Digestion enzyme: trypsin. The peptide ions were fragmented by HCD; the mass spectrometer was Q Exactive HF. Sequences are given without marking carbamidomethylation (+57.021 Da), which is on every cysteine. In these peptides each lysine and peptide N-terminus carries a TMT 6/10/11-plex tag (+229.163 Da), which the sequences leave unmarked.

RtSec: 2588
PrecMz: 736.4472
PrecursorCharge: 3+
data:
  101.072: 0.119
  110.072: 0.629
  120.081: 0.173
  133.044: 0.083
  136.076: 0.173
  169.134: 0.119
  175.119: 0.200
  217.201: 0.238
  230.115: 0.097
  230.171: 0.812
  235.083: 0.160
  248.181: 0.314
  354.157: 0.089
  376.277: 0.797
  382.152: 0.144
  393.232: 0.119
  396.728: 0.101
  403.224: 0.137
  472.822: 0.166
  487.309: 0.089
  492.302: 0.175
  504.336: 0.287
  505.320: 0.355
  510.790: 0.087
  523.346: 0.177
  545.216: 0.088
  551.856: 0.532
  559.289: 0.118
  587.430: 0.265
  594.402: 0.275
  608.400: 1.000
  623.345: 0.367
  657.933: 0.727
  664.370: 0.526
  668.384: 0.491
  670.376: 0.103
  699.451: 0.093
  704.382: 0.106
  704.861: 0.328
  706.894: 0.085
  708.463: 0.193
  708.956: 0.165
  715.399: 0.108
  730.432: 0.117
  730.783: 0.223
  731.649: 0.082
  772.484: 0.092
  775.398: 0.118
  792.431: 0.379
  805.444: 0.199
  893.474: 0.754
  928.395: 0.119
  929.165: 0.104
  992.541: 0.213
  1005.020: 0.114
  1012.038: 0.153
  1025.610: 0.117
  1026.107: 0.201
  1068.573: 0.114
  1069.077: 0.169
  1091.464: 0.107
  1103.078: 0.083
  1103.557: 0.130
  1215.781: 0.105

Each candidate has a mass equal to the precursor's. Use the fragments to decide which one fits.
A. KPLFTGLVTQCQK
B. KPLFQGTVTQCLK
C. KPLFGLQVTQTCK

KPLFTGLVTQCQK (A).

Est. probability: 0.99
Matched peaks: 101.072 [imm. Q] | 120.081 [imm. F] | 133.044 [imm. C(cam)] | 230.115 [internal TQ] | 230.171 [whole tag] | 376.277 [y1+] | 472.822 [b4++] | 487.309 [y2-NH3+] | 504.336 [y2+] | 523.346 [b5++] | 551.856 [b6++] | 587.430 [b1+] | 608.400 [b7++] | 623.345 [y9-H2O++] | 657.933 [b8++] | 664.370 [y3+] | 699.451 [b9-H2O++] | 708.463 [b9++] | 772.484 [b10++] | 775.398 [y4-NH3+] | 792.431 [y4+] | 893.474 [y5+] | 992.541 [y6+] | 1215.781 [b7+]